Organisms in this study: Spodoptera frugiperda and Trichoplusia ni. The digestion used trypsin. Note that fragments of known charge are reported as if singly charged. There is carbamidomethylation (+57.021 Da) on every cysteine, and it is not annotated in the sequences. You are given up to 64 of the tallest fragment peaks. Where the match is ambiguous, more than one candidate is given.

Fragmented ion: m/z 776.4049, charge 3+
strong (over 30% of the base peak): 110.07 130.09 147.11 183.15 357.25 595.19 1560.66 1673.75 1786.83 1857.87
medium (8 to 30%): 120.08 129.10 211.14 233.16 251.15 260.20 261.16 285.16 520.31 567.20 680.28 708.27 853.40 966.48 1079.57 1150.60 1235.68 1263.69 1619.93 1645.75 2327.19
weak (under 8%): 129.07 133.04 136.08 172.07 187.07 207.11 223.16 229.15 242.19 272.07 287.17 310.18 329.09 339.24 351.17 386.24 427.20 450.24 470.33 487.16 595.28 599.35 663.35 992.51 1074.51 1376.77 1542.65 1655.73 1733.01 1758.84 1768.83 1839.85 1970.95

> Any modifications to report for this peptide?
Yes. Mods: cyclisation to pyroglutamate on the N-terminus.

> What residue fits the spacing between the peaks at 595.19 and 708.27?
The gap comes to 113.08. The residue that fits is leucine or isoleucine (L/I), residue mass 113.08.

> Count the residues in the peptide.
Peptide length = 20 residues.

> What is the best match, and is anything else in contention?
[-17.0265]-QCGEHLPLRPCNDIIALPLK 99%

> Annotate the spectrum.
[(110.07, "imm(H)"), (129.10, "y1-H2O"), (130.09, "y1-NH3"), (133.04, "imm(C(cam))"), (147.11, "y1"), (183.15, "internal LP-CO"), (187.07, "internal GE"), (211.14, "internal LP"), (223.16, "internal HL-CO"), (242.19, "y2-H2O"), (251.15, "internal HL"), (260.20, "y2"), (272.07, "b2"), (329.09, "b3"), (339.24, "y3-H2O"), (357.25, "y3"), (470.33, "y4"), (487.16, "internal PCND"), (567.20, "a5"), (595.19, "b5"), (680.28, "a6"), (708.27, "b6"), (1074.51, "b9"), (1235.68, "y11-H2O"), (1542.65, "b13-H2O"), (1560.66, "b13"), (1619.93, "y14"), (1645.75, "a14"), (1655.73, "b14-H2O"), (1673.75, "b14"), (1733.01, "y15"), (1758.84, "a15"), (1768.83, "b15-H2O"), (1786.83, "b15"), (1839.85, "b16-H2O"), (1857.87, "b16"), (1970.95, "b17"), (2327.19, "prec")]

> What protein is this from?
Xaa-Pro aminopeptidase ApepP (LOC118280984, A0A9R0EZF7, Spodoptera frugiperda), residues 224 to 243.

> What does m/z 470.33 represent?
m/z 470.33 is due to y4, that is, the last 4 residues (LPLK), charge 1+.